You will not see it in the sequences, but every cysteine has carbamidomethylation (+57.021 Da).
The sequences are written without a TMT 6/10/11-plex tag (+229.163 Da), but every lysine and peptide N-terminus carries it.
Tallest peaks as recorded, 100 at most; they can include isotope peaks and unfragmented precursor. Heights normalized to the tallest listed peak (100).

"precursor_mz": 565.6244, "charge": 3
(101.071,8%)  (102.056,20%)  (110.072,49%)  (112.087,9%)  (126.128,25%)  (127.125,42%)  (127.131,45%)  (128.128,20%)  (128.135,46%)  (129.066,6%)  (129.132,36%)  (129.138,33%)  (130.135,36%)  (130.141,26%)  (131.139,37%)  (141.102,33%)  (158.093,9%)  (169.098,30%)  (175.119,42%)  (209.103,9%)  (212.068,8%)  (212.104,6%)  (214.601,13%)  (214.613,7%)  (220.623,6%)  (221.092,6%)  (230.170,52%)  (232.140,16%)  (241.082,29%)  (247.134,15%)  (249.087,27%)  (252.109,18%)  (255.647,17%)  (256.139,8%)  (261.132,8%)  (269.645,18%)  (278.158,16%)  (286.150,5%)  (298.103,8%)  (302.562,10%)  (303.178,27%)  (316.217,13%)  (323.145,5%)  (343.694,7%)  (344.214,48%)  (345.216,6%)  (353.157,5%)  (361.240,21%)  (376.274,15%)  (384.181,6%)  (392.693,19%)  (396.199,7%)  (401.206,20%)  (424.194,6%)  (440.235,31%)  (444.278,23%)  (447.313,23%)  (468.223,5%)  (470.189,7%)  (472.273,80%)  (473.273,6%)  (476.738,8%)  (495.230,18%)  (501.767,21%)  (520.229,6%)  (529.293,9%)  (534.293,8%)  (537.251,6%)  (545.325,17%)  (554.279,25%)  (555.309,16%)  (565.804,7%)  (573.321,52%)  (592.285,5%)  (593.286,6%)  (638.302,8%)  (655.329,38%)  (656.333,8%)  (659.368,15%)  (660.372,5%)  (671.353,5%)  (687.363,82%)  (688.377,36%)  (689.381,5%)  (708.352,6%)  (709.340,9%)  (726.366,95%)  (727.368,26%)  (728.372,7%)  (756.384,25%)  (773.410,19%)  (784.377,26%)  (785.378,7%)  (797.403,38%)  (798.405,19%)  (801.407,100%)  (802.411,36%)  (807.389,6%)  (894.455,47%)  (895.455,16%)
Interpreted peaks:
* 175.12 = y(1)
* 232.14 = y(2)
* 303.18 = y(3)
* 440.24 = y(4)
* 220.62 = y(4)²⁺
* 554.28 = y(5)
* 655.33 = y(6)
* 726.37 = y(7)
* 797.40 = y(8)
* 894.46 = y(9)
* 344.21 = b(1)
* 472.27 = b(2)
* 573.32 = b(3)
* 687.36 = b(4)
* 801.41 = b(5)
* 158.09 = y(1)-NH3
* 286.15 = y(3)-NH3
* 537.25 = y(5)-NH3
* 638.30 = y(6)-NH3
* 708.35 = y(7)-H2O
* 709.34 = y(7)-NH3
* 555.31 = b(3)-H2O
* 784.38 = b(5)-NH3
* 316.22 = a(1)
* 444.28 = a(2)
* 545.33 = a(3)
* 659.37 = a(4)
* 773.41 = a(5)
* 129.07 = AG internal
* 141.10 = PA-CO internal
* 169.10 = PA internal
* 209.10 = HA internal
* 212.10 = NP internal
* 252.11 = NH internal
* 323.15 = NHA internal
* 353.16 = TNH internal
* 424.19 = ATNH internal
* 592.29 = PAATNH internal
* 101.07 = immonium Q
* 110.07 = immonium H
* 112.09 = immonium R-NH3
* 230.17 = cleaved tag
* 126.13 = reporter ion
* 127.13 = reporter ion
* 127.13 = reporter ion
* 128.13 = reporter ion
* 128.14 = reporter ion
* 129.13 = reporter ion
* 129.14 = reporter ion
* 130.14 = reporter ion
* 130.14 = reporter ion
* 131.14 = reporter ion
* 345.22 = b(1) isotope
* 473.27 = b(2) isotope
* 656.33 = y(6) isotope
* 660.37 = a(4) isotope
* 727.37 = y(7) isotope
* 728.37 = y(7) 2nd isotope
* 785.38 = b(5)-NH3 isotope
* 798.41 = y(8) isotope
* 802.41 = b(5) isotope
* 895.46 = y(9) isotope
Potential peptides:
1) NQTNNPAATNHAGR - 0.99
Modifications: only the fixed ones | Elemental formula: C65[13C]4H112N25[15N]O24 | Mass error: +3.9 ppm | Matched intensity: 76% | Cleavages seen: 13 of 13 | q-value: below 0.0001 | From protein: NFX1-type zinc finger-containing protein 1 (Znfx1, Q8R151) | Protein positions: 33-46 | Protein's organism: Mus musculus | Order not fixed by the main ion series: none

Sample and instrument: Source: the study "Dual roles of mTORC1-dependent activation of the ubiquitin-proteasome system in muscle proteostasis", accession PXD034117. The origin of the sample is Mus musculus. Gastrocnemius or tibialis anterior lysed in SDC, trypsin digested, TMT 10-plex labeled, high-pH fractionated into 12 fractions; nanoLC (EASY-nLC 1000, C18, 90 min gradient) on Q Exactive HF, HCD. Cleavage enzyme: trypsin. Tandem mass spectra were obtained on Q Exactive HF.